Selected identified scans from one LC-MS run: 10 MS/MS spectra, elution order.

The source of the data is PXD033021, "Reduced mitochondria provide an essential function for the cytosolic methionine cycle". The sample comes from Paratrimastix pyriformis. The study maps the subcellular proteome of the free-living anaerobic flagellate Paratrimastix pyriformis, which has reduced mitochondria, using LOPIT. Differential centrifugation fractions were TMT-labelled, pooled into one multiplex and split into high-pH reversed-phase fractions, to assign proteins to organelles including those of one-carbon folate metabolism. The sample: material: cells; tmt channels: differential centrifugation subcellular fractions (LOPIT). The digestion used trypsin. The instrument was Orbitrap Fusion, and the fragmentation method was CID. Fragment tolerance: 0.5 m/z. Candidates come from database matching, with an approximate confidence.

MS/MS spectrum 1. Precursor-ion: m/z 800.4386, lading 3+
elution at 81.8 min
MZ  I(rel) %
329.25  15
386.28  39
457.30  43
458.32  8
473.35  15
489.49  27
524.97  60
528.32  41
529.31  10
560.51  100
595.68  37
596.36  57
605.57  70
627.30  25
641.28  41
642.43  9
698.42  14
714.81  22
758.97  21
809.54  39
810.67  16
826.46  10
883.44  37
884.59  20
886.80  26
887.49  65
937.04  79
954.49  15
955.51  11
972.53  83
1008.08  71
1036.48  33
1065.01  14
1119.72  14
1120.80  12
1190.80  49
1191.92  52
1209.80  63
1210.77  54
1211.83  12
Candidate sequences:
* (tmt)-TAAPAPAPAAAAPSAAGQAVAAGGPR | very high
Precursor error: +0.8 ppm | Neutral mass: 2398.294 Da
Peak annotations: y3 = 329.25, y4 = 386.28, y5 = 457.30, y5 M+1 = 458.32, b3 = 473.35, b9^2 = 489.49, y6 = 528.32, y6 M+1 = 529.31, y14^2 = 605.57, y7 = 627.30, b5 or y15^2 = 641.28, y8 = 698.42, b16^2 = 758.97, b7 = 809.54, b7 M+1 = 810.67, y9 = 826.46, y10 = 883.44, y10 M+1 = 884.59, y11 = 954.49, y11 M+1 = 955.51, b21^2 = 972.53, b23^2 = 1036.48, b24^2 = 1065.01, b11 = 1119.72, b11 M+1 = 1120.80, b12 = 1190.80, y14 = 1209.80, y14 M+1 = 1210.77

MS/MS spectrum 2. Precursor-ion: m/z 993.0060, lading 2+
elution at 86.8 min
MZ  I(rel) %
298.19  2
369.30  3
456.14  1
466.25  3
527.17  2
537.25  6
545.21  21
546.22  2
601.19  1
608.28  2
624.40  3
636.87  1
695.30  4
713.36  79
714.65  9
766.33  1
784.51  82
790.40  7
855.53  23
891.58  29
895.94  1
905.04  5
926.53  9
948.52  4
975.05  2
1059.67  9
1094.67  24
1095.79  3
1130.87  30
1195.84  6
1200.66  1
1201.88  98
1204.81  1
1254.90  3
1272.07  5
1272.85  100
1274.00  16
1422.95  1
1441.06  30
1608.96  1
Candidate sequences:
* (tmt)-VSASSETPAAAAPAPAEASA | high
Precursor error: +1.1 ppm | Neutral mass: 1983.997 Da
Peak annotations: y6 = 545.21, y6 M+1 = 546.22, y8-H2O = 695.30, y8 = 713.36, y9 = 784.51, b6 = 790.40, y10 = 855.53, b7 = 891.58, y11 = 926.53, b9 = 1059.67, y13 = 1094.67, y13 M+1 = 1095.79, b10 = 1130.87, y14 = 1195.84, b11 = 1201.88, b12-H2O = 1254.90, b12 = 1272.85, b12 M+1 = 1274.00, b14-H2O = 1422.95, b14 = 1441.06, b16 = 1608.96

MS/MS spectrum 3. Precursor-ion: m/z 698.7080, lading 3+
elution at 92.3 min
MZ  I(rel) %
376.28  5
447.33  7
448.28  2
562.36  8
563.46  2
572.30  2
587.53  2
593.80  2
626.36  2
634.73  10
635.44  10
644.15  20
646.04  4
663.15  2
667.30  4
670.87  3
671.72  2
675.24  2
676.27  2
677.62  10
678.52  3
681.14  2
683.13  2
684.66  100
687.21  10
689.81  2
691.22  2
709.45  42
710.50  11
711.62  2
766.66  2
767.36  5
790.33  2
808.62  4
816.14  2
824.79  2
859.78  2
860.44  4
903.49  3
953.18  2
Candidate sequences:
* (tmt)-NQVAM(ox)NPANTVFDAK(tmt) | high
Precursor error: +1.9 ppm | Neutral mass: 2093.102 Da
Peak annotations: y1 = 376.28, y2 = 447.33, y2 M+1 = 448.28, y3 = 562.36, y3 M+1 = 563.46, b10-H2O^2 = 634.73, b10^2 = 644.15, b11-H2O^2 = 684.66, y4 = 709.45, y4 M+1 = 710.50, y5 = 808.62, b6 = 903.49

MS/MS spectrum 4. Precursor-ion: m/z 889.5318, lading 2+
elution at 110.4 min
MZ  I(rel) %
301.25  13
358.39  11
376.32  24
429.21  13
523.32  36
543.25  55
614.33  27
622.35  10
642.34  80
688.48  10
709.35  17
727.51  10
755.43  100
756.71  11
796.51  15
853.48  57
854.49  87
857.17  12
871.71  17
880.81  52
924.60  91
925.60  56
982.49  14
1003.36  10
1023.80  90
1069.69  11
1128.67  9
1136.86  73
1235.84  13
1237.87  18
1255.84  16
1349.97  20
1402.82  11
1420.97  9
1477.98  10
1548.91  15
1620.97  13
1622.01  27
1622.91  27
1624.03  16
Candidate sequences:
* (tmt)-AGANVIVAGSSVFK(tmt) | very high
Precursor error: -0.7 ppm | Neutral mass: 1777.049 Da
Peak annotations: b1 = 301.25, b2 or y1-H2O = 358.39, y1 = 376.32, b3 = 429.21, y2 = 523.32, b4 = 543.25, a5 = 614.33, y3 = 622.35, b5 = 642.34, y4 = 709.35, a6 = 727.51, b6 = 755.43, y5 = 796.51, y6 = 853.48, b7 = 854.49, prec-H2O^2 = 880.81, y7 = 924.60, b9 = 982.49, y8 = 1023.80, b10 = 1069.69, a11 = 1128.67, y9 = 1136.86, y10 = 1235.84, b12-H2O = 1237.87, b12 = 1255.84, y11 = 1349.97, b13 = 1402.82, y12 = 1420.97, y13 = 1477.98

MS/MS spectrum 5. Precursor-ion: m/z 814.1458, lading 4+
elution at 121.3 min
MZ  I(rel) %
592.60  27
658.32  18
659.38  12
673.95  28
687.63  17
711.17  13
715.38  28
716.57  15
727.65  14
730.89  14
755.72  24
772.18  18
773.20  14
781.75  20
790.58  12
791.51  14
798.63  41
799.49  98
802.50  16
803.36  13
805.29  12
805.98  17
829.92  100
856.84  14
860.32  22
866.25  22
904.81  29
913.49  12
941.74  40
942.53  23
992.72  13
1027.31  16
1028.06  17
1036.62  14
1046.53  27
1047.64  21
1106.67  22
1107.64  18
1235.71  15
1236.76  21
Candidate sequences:
* (tmt)-FWEVISDEHGIDPTGASHGESDLQLER | very high
Precursor error: +0.4 ppm | Neutral mass: 3252.554 Da
Peak annotations: y10^2 = 592.60, y5 = 658.32, y19^3 = 673.95, b10^2 = 715.38, b11^2 = 772.18, b4 = 791.51, y15^2 or b20^3 = 798.63, y16^2 = 856.84, y7 = 860.32, y18^2 = 941.74, b16^2 = 992.72, b17-H2O^2 or b26^3 = 1027.31, y9 = 1046.53, y9 M+1 = 1047.64, b7 = 1106.67, b7 M+1 = 1107.64, b8 = 1235.71

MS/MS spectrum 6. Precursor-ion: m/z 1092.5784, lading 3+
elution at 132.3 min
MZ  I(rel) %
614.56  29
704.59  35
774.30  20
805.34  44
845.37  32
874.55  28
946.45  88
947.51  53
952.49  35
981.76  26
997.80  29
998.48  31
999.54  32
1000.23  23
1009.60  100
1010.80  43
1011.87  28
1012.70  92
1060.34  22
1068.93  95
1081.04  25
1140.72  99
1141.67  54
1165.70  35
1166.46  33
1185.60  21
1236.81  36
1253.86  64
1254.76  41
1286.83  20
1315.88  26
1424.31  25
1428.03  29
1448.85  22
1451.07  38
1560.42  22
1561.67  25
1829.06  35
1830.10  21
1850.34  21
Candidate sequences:
* (tmt)-AEAIC(cam)ATPTGILTGGADGHIMGFTGSALK(tmt) | very high
Precursor error: +1.2 ppm | Neutral mass: 3274.713 Da
Peak annotations: b4 = 614.56, y5 = 704.59, b5 = 774.30, y6 = 805.34, b6 = 845.37, y16^2 = 874.55, b7 = 946.45, b7 M+1 = 947.51, y7 = 952.49, y18^2 = 981.76, y8 = 1009.60, y8 M+1 = 1010.80, b20^2 = 1068.93, y9 = 1140.72, y9 M+1 = 1141.67, y22^2 = 1165.70, y10 = 1253.86, y10 M+1 = 1254.76, b24^2 = 1286.83, b12 = 1428.03, b28^2 = 1451.07, b17 = 1829.06, b17 M+1 = 1830.10

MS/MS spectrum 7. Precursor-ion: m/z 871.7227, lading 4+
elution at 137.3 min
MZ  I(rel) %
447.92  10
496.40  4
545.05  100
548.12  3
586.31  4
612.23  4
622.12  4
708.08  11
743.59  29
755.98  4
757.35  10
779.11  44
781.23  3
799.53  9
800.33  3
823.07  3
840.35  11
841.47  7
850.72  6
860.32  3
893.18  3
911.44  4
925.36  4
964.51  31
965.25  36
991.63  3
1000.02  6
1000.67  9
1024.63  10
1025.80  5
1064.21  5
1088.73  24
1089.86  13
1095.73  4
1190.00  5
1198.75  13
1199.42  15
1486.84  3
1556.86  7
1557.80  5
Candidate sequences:
* (tmt)-VVEEAPAVAM(ox)DGAAPMPLGSSGLPPPPNPIK(tmt) | high
Precursor error: +1.7 ppm | Neutral mass: 3482.862 Da
Peak annotations: y6^2 = 447.92, y7^2 = 496.40, y8^2 = 545.05, y3 = 586.31, b12^2 or y12-H2O^2 = 708.08, b13^2 = 743.59, b5 = 757.35, b14^2 = 779.11, y15^2 = 850.72, b16^2 = 893.18, y17^2 = 964.51, y7 = 991.63, y18^2 = 1000.02, b8 = 1024.63, b8 M+1 = 1025.80, y20^2 = 1064.21, y8 = 1088.73, y8 M+1 = 1089.86, b9 = 1095.73, b23^2 = 1198.75, b14 = 1556.86, b14 M+1 = 1557.80

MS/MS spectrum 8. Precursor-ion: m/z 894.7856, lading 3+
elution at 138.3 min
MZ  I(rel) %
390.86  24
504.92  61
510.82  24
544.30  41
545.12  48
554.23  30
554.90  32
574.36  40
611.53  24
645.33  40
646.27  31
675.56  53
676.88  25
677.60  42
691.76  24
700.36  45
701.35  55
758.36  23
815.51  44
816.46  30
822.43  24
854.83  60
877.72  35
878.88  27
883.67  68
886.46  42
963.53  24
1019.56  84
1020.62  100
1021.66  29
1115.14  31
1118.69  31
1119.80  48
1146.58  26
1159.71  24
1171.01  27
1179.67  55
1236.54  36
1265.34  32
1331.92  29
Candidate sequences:
* (tmt)-EELVDTNGAGDSFVGGFLAHYVR | high
Precursor error: +2.3 ppm | Neutral mass: 2681.335 Da
Peak annotations: y4 = 574.36, y5 = 645.33, y12^2 = 676.88, b4 = 700.36, y6 = 758.36, b5 = 815.51, b5 M+1 = 816.46, y9 = 1019.56, y10 = 1118.69

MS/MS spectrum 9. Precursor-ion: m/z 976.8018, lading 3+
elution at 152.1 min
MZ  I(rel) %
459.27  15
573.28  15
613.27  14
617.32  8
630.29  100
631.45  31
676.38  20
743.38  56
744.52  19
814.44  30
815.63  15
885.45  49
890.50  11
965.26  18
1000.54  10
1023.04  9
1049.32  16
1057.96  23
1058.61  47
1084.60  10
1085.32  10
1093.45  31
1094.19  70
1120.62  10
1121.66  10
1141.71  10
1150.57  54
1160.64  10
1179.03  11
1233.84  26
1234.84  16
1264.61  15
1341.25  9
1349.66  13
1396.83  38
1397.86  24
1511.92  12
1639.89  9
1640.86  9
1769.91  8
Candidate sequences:
* (tmt)-ELGFTLDDLYDQEC(cam)DAALGNGGLGR | very high
Precursor error: +0.9 ppm | Neutral mass: 2927.384 Da
Peak annotations: y5 = 459.27, y6 = 573.28, y7-NH3 = 613.27, b9^2 = 617.32, y7 = 630.29, y7 M+1 = 631.45, b4 = 676.38, y8 = 743.38, y8 M+1 = 744.52, y9 = 814.44, y9 M+1 = 815.63, y10 = 885.45, b6 = 890.50, b14^2 = 965.26, y11 = 1000.54, b16^2 = 1057.96, b17-H2O^2 = 1084.60, b17^2 = 1093.45, b8 = 1120.62, y12 = 1160.64, b19^2 = 1179.03, b10 = 1396.83, b10 M+1 = 1397.86, b12 = 1639.89, b12 M+1 = 1640.86

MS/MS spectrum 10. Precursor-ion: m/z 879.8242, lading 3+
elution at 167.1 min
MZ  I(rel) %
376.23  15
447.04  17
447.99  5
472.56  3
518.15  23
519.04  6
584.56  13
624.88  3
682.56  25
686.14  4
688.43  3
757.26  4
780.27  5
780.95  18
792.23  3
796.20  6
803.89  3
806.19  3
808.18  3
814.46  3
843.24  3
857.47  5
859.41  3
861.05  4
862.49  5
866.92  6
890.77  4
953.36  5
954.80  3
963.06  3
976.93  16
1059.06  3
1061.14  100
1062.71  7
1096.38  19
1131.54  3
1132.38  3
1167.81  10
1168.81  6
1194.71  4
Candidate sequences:
* (ac)-M(ox)DAAAPAPVPVPVPVPVPDAAQLK(tmt) | high
Precursor error: +2.2 ppm | Neutral mass: 2636.451 Da
Peak annotations: y1 = 376.23, b4 = 447.04, b4 M+1 = 447.99, b5 = 518.15, b5 M+1 = 519.04, y9^2 = 584.56, y11^2 = 682.56, y4 = 688.43, y13^2 = 780.95, y6-NH3 = 857.47, y17^2 = 976.93, y20^2 = 1096.38, y9 = 1167.81, y9 M+1 = 1168.81